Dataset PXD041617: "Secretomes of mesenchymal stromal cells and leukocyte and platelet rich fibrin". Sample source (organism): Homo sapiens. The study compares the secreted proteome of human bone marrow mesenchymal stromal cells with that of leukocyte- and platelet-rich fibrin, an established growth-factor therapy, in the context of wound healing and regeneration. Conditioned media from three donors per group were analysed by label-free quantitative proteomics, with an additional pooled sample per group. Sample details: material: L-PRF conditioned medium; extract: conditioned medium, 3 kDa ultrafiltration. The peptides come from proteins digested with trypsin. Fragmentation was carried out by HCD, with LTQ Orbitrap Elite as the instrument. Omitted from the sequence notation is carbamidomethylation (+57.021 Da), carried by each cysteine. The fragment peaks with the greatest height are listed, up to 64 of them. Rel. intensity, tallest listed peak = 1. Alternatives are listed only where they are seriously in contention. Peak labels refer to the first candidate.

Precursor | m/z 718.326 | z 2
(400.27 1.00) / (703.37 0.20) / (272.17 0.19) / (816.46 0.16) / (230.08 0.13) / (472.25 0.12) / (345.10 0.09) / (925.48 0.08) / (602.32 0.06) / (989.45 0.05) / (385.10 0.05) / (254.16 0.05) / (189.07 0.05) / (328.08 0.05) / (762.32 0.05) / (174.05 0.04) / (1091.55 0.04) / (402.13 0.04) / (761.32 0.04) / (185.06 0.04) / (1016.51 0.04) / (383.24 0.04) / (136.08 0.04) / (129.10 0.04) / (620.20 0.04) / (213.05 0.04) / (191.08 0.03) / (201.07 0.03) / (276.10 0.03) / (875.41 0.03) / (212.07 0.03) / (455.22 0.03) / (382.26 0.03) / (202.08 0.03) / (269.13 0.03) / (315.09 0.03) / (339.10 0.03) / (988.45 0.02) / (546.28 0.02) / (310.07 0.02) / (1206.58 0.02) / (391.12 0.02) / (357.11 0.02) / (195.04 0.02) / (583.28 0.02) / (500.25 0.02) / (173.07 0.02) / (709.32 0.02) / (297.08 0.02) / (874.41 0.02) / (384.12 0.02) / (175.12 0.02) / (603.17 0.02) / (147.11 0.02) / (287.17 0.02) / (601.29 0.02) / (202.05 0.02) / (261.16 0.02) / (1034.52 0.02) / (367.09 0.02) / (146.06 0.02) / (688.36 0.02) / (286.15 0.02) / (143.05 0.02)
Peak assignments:
y_1 +K	147.11
y_3 +PR	400.27
y_5 +SD	602.32
y_6 +T	703.37
y_7 +L	816.46
y_8 +W[+31.9898]	1034.52
y_9 +G	1091.55
y_9^2	546.28
y_10 +D	1206.58
b_2 +DN	230.08
b_3 +D	345.10
b_4 +G	402.13
b_5 +W[+31.9898]	620.20
y_1-H2O	129.10
y_3-H2O	382.26
y_3-NH3	383.24
y_8-H2O	1016.51
b_2-H2O	212.07
b_2-NH3	213.05
b_3-NH3	328.08
b_4-H2O	384.12
b_4-NH3	385.10
b_5-NH3	603.17
a_2	202.08
precursor-H2O^2	709.32
int. PR	254.16
int. GW[+31.9898]	276.10
int. DGW[+31.9898]	391.12
Interpretation: DNDGW[+31.9898]LTSDPRK [good, 90%]
Molecular formula: C59H90N18O24
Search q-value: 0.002
Protein match: Fibrinogen beta chain (FGB, P02675)
Protein positions: 411-422
Neutral mass: 1434.637 Da